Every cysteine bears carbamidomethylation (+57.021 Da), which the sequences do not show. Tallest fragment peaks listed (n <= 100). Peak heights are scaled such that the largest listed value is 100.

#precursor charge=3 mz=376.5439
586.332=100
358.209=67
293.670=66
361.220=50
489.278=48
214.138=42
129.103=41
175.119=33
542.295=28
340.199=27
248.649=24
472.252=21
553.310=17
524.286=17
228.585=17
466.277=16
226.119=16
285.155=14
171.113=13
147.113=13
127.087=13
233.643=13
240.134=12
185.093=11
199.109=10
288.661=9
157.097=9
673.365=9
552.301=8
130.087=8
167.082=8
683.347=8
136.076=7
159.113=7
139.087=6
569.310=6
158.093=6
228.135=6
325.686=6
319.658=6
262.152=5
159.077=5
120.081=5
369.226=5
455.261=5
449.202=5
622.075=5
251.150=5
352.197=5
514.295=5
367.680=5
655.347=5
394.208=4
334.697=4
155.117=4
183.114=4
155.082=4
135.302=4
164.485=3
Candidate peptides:
1) KAASPSPQSVR	near certain
PTMs: none; Calculated monoisotopic mass: 1126.6095 Da; Mass error: +0.4 ppm; Explained intensity: 62%; Cleavages seen: 6 of 10; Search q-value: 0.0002; Source protein: Serine/arginine repetitive matrix protein 1 (SRRM1, Q8IYB3); Protein's organism: Homo sapiens; Neutral mass: 1126.610 Da; Order not fixed by the main ion series: K1-S4, S9-V10
Fragment ions: 175.119 [y_1], 361.220 [y_3], 489.278 [y_4], 586.332 [y_5], 293.670 [y_5^2+], 673.365 [y_6], 358.209 [b_4], 455.261 [b_5], 228.135 [b_5^2+], 542.295 [b_6], 158.093 [y_1-17], 472.252 [y_4-17], 569.310 [y_5-17], 285.155 [y_5-17^2+], 655.347 [y_6-18], 183.114 [b_2-17], 127.087 [b_3-18^2+], 340.199 [b_4-18], 524.286 [b_6-18], 157.097 [internal SP-28], 159.077 [internal AS], 167.082 [internal SP-18], 185.093 [internal SP], 226.119 [internal PQ]

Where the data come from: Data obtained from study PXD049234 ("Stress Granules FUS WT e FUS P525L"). The origin of the sample is Homo sapiens. Sample details: material: stress granule immunoprecipitate; genotype: FUS P525L; treatment: anti-GFP pull-down (GFP-G3BP1); stress: sodium arsenite 0.5 mM. Proteolysis: trypsin. Instrument: Orbitrap Exploris 480 (fragmentation by HCD).